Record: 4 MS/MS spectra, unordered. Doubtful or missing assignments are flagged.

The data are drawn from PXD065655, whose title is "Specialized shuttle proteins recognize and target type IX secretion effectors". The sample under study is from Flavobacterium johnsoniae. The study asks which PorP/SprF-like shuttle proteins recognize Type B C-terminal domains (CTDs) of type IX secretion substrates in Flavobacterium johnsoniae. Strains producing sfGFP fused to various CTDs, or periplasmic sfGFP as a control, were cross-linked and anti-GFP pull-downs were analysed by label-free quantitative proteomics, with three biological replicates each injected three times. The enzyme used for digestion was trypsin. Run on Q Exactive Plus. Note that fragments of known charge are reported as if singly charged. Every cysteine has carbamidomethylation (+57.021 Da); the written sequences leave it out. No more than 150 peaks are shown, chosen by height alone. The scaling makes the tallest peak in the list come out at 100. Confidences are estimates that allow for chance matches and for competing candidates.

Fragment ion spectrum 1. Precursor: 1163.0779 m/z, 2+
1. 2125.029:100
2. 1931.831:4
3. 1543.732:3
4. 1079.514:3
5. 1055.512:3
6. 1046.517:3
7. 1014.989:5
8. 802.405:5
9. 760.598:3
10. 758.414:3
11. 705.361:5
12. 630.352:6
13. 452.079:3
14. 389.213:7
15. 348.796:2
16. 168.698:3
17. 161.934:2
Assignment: VTPPYSLFNNINYGDLQNQK
Confidence: highly likely, 90%
Other possibilities: nothing close
PTMs: none | Calculated mass: 2324.1437 Da | Mass error: -1.1 ppm | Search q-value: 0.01
Annotation:
- 2125.029: y18
- 389.213: y3
- 630.352: y5
- 705.361: internal PPYSLF
- 802.405: y7
- 1079.514: y9
- 758.414: b7

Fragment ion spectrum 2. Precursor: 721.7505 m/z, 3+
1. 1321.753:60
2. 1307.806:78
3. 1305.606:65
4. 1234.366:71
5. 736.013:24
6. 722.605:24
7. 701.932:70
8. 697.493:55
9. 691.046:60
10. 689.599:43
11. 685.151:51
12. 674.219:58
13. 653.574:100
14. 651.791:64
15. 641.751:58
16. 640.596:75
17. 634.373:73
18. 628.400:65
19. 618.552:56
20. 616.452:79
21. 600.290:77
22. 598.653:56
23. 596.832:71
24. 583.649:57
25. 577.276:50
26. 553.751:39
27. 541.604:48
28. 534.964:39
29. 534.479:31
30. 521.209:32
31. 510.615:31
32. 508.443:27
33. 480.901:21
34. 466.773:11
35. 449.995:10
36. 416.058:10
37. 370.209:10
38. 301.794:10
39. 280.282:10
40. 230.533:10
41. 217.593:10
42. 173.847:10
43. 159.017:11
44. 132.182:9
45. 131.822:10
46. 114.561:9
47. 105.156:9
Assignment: unknown

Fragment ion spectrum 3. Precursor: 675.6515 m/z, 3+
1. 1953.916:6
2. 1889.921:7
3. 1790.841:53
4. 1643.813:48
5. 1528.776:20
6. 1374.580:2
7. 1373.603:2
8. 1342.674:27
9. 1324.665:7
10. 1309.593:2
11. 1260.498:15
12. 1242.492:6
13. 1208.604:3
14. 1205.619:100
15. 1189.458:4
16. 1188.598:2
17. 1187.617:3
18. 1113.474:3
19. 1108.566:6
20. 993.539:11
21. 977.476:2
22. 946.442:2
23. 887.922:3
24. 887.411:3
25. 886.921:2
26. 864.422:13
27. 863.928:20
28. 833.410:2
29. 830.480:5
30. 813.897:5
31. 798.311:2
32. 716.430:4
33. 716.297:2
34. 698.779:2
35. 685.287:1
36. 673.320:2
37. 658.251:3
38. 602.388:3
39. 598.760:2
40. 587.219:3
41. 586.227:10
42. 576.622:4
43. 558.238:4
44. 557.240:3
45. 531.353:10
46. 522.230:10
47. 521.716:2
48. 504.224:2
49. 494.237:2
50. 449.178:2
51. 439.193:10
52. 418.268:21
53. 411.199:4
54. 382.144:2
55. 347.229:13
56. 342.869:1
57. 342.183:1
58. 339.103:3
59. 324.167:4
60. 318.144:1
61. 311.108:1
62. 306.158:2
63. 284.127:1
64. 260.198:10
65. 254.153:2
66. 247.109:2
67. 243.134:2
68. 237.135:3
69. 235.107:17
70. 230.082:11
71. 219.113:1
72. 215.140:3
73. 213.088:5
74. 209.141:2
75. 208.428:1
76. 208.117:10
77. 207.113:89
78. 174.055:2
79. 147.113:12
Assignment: AYM[Oxidation]NSVHPDYNNAIASLK at M+1
Confidence: highly likely, 90%
Other possibilities: nothing close
PTMs: oxidation on M3 | Calculated mass: 2022.9469 Da
Annotation:
- 1205.619: y11
- 207.113: a2
- 1342.674: y12
- 418.268: y4
- 1528.776: y14
- 235.107: b2
- 347.229: y3
- 147.113: y1
- 993.539: y9
- 531.353: y5
- 260.198: y2
- 208.117: a2 M+1
- 1324.665: y12-H2O
- 1108.566: y10
- 830.480: y8
- 213.088: internal PD
- 716.430: y7
- 324.167: internal SVH
- 237.135: internal VH
- 602.388: y6
- 1187.617: y11-H2O
- 306.158: internal SVH-H2O
- 382.144: b3
- 886.921: y16-NH3++
- 1188.598: y11-NH3
- 209.141: internal VH-CO
- 318.144: b3-CH4SO
- 311.108: internal YM[Oxidation]

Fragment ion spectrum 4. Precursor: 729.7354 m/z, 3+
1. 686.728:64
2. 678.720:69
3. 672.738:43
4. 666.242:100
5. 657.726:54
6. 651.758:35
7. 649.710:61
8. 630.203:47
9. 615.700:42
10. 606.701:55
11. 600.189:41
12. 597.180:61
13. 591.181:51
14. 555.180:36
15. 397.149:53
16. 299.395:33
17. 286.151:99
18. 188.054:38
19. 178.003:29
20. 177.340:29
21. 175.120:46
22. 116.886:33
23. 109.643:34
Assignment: not identified